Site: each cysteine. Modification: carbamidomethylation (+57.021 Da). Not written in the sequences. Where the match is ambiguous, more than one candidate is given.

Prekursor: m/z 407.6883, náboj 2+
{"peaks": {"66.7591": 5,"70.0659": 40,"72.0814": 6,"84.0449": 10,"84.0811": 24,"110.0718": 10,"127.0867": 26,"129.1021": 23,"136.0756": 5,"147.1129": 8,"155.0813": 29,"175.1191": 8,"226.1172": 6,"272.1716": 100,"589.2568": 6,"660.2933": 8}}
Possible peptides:
- GPASDDPR [99%]
Cleavages seen: 4 of 7
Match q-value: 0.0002
Stretches of unproven order: G1-P2, S4-D6
Annotated peaks: 70.0659 is immonium P; 127.0867 is a2; 155.0813 is b2; 175.1191 is y1; 226.1172 is b3; 272.1716 is y2; 589.2568 is y5; 660.2933 is y6

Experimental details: This sample is of Mus musculus origin. Recorded for this sample: treatment: proximity labeling with Lamp1 bait. The protease used was trypsin. Instrument: Q Exactive (fragmentation by HCD).